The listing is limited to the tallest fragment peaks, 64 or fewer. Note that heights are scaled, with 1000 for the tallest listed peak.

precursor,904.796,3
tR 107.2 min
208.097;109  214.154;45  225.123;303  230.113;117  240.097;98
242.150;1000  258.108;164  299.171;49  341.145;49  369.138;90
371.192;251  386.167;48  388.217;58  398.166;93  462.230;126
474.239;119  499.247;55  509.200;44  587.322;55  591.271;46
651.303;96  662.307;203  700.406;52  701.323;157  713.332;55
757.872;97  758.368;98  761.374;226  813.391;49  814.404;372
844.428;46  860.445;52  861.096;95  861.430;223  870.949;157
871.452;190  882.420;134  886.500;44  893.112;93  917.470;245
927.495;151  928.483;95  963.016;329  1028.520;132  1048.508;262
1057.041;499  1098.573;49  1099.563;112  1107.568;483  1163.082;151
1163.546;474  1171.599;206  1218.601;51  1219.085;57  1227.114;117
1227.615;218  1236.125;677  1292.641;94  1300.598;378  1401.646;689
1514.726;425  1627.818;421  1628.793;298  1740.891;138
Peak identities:
462.230: y4
591.271: y5 +E
662.307: y6 +A
761.374: y7 +V
860.445: y8 +V
917.470: y9 +G
1048.508: y10 +M
1163.546: y11 +D
1300.598: y12 +H
1401.646: y13 +T
701.323: y13(2+)
1514.726: y14 +I
757.872: y14(2+)
1627.818: y15 +L
814.404: y15(2+)
1740.891: y16 +I
870.949: y16(2+)
927.495: y17(2+) +L
963.016: y18(2+) +A
1028.520: y19(2+) +M
1057.041: y20(2+) +G
1107.568: y21(2+) +T
1171.599: y22(2+) +Q
1236.125: y23(2+) +E
242.150: b2 +LQ
371.192: b3 +E
499.247: b4 +Q
1098.573: y21-H2O(2+)
1163.082: y22-NH3(2+)
1227.114: y23-H2O(2+)
1227.615: y23-NH3(2+)
225.123: b2-NH3
214.154: a2
230.113: int QT
240.097: int QE-H2O
258.108: int QE
386.167: int QEQ
758.368: y14(2+) 13C
871.452: y16(2+) 13C
Call: LQEQTGMALILITHDMGVVAETADR (99%)
Mods: none
Intensity explained: 81%
Cleavages seen: 20 of 24
From protein: ABC transporter related protein (Pden_1668, A1B2M1)
Protein positions: 199-223
Taxon: Paracoccus denitrificans
Measured neutral mass: 2711.366 Da
Order taken from the database: L1-Q2, T22-R25

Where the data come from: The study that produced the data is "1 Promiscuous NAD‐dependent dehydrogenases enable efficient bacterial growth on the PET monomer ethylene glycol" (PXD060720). The sample comes from Paracoccus denitrificans SD1. Sample conditions: material: cells. Proteins were proteolysed with trypsin. MS2 spectra: HCD, acquired on Orbitrap Exploris 480.